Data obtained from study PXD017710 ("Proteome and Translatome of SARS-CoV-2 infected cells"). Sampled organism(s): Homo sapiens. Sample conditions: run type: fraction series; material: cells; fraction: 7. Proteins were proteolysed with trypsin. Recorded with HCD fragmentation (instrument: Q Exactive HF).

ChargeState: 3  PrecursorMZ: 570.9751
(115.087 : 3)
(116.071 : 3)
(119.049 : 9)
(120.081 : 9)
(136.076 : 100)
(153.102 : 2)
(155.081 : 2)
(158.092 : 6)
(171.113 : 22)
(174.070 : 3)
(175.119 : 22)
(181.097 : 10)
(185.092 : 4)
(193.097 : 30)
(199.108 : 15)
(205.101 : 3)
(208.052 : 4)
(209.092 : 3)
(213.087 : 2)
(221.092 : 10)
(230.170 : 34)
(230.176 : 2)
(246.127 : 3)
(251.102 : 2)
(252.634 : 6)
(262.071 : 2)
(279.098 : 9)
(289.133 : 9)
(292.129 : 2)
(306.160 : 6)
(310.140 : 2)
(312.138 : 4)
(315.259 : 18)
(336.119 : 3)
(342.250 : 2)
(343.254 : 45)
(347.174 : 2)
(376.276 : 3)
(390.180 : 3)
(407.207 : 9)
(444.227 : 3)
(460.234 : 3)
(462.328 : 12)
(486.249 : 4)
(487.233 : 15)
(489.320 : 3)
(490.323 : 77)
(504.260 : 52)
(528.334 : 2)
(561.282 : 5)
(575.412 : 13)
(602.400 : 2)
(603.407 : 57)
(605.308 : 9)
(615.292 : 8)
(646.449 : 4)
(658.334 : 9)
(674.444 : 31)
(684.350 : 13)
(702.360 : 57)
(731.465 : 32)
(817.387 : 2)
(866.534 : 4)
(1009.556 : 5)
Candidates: {"[TMT6plex]-LFLAGYDPTPTMR": 0.99}
Mods: a TMT 6/10/11-plex tag on the N-terminus
Formula: C76[13C]4H124N17[15N]O21S
Calculated mass: 1709.9014 Da
Share of listed intensity explained: 89%
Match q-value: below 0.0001
From protein: Vacuolar protein sorting-associated protein 26A (VPS26A, O75436)
Protein positions: 250-262
Precursor neutral mass: 1709.903 Da
Marked peaks: imm Y (136.076) | b2 (490.323) | y6 (702.360) | b3 (603.407) | y4 (504.260) | b1 (343.254) | cleaved tag (230.170) | b5 (731.465) | b4 (674.444) | internal-GY-CO (193.097) | internal-PT-CO (171.113) | y1 (175.119) | a1 (315.259) | y4-NH3 (487.233) | internal-PT (199.108) | a3 (575.412) | y6-H2O (684.350) | a2 (462.328) | internal-PT-H2O (181.097) | internal-GY (221.092) | internal-YD (279.098) | y5 (605.308) | imm F (120.081) | y3 (407.207) | y2-NH3 (289.133) | y1-NH3 (158.092) | y4(2+) (252.634) | y2 (306.160) | b7 (1009.556) | a4 (646.449) | internal-DP-CO (185.092) | y4-H2O (486.249) | internal-GYD (336.119) | y3-NH3 (390.180) | y7 (817.387) | internal-DP (213.087) | internal-YD-CO (251.102) | internal-AGY (292.129)